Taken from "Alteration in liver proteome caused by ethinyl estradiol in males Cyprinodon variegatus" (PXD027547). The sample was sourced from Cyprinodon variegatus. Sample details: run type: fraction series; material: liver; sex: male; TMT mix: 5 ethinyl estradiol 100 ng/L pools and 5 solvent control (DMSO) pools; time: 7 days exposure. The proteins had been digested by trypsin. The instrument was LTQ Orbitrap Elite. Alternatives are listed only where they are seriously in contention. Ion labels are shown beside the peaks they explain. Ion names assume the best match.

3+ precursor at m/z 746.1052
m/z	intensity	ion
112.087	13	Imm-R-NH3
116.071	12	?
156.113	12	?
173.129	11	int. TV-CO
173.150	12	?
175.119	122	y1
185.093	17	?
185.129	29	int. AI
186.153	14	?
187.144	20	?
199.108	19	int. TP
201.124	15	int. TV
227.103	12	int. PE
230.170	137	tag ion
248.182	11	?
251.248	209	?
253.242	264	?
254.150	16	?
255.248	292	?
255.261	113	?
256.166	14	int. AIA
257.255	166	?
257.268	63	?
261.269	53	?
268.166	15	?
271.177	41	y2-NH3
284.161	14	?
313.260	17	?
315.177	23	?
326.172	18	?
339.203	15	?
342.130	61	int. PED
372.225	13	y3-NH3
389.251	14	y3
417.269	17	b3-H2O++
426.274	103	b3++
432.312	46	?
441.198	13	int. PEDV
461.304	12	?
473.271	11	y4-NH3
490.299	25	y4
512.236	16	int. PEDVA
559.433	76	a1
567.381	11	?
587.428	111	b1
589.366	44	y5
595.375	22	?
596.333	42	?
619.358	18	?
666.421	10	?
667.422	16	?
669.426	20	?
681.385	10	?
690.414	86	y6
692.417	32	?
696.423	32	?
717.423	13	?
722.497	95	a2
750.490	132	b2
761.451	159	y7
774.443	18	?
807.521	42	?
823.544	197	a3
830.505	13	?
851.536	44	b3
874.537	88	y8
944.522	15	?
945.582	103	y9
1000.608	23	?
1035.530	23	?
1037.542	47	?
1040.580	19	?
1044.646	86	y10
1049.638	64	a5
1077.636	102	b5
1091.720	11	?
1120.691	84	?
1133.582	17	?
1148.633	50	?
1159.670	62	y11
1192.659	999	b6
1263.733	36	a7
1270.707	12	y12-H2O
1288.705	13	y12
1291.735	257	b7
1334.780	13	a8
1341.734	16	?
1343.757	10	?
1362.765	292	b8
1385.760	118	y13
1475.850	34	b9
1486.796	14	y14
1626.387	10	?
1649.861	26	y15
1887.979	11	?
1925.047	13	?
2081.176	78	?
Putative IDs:
1) (tmt)-K(tmt)YTPEDVAIATVTTLR (firm)
Chemical formula: C95[13C]8H172N22[15N]2O30
Calculated monoisotopic mass: 2235.2880 Da
Precursor error: +2.6 ppm
Share of listed intensity explained: 65%
Bonds covered: 14 of 15
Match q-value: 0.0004